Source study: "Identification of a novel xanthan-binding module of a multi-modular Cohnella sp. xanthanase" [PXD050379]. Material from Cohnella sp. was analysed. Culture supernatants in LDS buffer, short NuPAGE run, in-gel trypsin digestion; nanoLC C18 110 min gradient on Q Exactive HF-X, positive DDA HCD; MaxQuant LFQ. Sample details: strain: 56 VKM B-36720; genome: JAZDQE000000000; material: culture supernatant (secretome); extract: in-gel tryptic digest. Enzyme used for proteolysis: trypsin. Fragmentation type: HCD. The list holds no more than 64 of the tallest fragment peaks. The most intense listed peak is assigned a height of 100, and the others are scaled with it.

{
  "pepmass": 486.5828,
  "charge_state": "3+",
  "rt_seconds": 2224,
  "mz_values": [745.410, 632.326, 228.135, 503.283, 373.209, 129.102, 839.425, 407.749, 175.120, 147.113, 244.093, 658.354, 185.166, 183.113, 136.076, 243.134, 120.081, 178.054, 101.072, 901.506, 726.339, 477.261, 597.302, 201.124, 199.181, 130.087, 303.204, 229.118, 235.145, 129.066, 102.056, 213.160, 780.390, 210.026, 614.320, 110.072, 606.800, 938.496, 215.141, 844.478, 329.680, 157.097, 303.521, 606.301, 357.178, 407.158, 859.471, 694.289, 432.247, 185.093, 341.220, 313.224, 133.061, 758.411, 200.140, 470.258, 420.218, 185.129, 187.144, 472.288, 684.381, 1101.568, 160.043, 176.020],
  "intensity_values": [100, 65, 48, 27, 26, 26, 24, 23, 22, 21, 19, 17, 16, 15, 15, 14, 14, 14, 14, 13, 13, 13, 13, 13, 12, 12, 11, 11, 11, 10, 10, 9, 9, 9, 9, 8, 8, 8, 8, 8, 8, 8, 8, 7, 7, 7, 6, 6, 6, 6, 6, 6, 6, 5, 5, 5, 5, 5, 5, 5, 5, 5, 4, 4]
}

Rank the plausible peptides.
LDQYVLESHPEK
Probability correct: 0.99

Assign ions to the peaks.
101.072 → imm(Q)
102.056 → imm(E)
110.072 → imm(H)
129.102 → y1-18
130.087 → y1-17
136.076 → imm(Y)
147.113 → y1
201.124 → a2
229.118 → b2
357.178 → b3
373.209 → y3
407.158 → int DQY
420.218 → y7^2+
597.302 → y5
606.301 → y10-18^2+
606.800 → y10-17^2+
726.339 → y6
839.425 → y7
938.496 → y8
1101.568 → y9
Probably co-isolated: AGVLEAEGVK (2+, m/z 486.77): b2 129.066, b3 228.135, y3 303.204, b4 341.220, y4 432.247, y5 503.283, y6 632.326, y7 745.410, y8 844.478, y9 901.506